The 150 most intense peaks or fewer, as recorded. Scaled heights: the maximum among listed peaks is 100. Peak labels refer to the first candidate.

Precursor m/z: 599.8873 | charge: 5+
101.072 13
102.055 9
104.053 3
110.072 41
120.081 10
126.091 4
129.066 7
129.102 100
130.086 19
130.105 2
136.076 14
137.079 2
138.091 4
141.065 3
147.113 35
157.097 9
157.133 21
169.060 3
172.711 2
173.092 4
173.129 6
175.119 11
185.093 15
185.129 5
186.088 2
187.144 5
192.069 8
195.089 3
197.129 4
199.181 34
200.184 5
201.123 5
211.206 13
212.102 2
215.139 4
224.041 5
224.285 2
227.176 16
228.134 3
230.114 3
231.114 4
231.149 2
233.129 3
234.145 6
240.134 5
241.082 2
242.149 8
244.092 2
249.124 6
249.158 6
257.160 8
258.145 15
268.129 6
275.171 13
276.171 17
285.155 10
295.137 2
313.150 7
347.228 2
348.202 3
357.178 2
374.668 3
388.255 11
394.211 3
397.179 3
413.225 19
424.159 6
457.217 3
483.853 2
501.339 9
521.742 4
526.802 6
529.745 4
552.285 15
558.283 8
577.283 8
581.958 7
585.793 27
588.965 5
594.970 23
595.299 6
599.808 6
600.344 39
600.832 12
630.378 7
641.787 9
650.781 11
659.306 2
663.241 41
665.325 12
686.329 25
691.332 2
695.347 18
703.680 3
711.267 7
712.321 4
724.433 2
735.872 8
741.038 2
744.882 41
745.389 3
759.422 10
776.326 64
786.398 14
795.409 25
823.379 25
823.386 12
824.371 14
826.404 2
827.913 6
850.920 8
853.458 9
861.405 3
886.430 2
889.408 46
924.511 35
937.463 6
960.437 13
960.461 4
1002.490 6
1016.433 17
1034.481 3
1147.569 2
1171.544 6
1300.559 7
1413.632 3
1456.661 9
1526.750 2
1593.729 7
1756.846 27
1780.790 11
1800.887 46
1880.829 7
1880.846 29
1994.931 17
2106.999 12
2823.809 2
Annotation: y1+ +R at 175.119 | y2+ +T at 276.171 | y3+ +H at 413.225 | y6+ +GTD at 686.329 | y7+ +H at 823.379 | y8+ +H at 960.437 | y10++ +PI at 585.793 | y13+ +GND at 1456.661 | y14+ +H at 1593.729 | y17+ +TAD at 1880.846 | y19+ +II at 2106.999 | b5+ at 663.241 | b6+ +L at 776.326 | b7+ +L at 889.408 | b8+ +I at 1002.490 | b9++ +I at 558.283 | b22+++ at 823.386 | y10-NH3++ at 577.283 | y12-H2O++ at 691.332 | b6-CH4SO+ at 712.321 | internal PIH at 348.202 | internal DHGN at 424.159 | imm(E) at 102.055 | imm(M) at 104.053 | imm(H) at 110.072
Peptide candidates:
1. M[+15.9949]REDDLLIITADHGNDPIHHGTDHTR	99%
Chemical formula: C124H195N41O44S
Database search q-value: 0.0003
Protein: Phosphopentomutase (drm, P46353)
Precursor neutral mass: 2994.400 Da
Order not shown by the fragments: M1-D5, T10-D12, G14-D16, P17-I18, G21-T22

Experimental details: Sample origin: Bacillus subtilis subsp. subtilis str. 168. Conditions of this sample: strain: 168. Digest: trypsin. MS used: Q Exactive.